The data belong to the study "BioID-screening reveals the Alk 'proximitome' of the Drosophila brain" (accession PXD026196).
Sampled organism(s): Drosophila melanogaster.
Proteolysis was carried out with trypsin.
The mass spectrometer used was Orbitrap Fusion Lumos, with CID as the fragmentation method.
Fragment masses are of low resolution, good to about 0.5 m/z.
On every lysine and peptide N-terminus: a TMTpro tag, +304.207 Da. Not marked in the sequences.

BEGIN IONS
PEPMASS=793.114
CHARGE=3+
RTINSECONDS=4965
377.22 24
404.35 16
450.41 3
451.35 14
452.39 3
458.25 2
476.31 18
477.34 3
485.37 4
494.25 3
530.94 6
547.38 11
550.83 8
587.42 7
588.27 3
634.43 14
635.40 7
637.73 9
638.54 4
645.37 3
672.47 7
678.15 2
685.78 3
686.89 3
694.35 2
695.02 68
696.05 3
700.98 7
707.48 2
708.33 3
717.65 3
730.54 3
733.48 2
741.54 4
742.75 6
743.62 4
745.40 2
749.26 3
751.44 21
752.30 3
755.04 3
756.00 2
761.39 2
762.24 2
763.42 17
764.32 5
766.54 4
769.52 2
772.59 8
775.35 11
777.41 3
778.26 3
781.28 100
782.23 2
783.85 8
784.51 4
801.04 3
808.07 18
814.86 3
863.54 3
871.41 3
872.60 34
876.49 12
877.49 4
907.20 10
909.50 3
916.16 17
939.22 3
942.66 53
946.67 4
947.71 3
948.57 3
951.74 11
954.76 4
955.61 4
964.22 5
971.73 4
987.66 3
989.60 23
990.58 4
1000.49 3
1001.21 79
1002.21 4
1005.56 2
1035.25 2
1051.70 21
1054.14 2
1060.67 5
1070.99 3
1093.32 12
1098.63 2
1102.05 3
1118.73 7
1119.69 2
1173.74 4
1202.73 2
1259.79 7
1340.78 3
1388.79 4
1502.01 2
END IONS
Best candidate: VPTQSTSIGNVILESAVTTR
Probability: 99%
PTMs: only the fixed ones
Monoisotopic mass: 2376.3185 Da
Measured neutral mass: 2376.320 Da
Fragment ions:
781.28,y(15)++
1001.21,b(17)++
695.02,b(11)++
942.66,b(16)-H2O++
872.60,b(14)++
377.22,y(3)
989.60,y(9)
1051.70,b(18)++
751.44,b(12)++
476.31,y(4)
808.07,b(13)++
916.16,b(15)++
763.42,y(7)
404.35,b(1)
634.43,y(6)
876.49,y(8)
1093.32,b(19)-H2O++
951.74,b(16)++
547.38,y(5)
907.20,b(15)-H2O++
1259.79,y(12)
635.40,y(6) isotope
1118.73,b(8)
764.32,y(7) isotope
990.58,y(9) isotope
877.49,y(8) isotope
1388.79,b(11)
939.22,y(18)++
645.37,b(10)++
477.34,y(4) isotope
745.40,y(7)-H2O
1202.73,y(11)
1005.56,b(7)
1119.69,b(8) isotope
1502.01,b(12)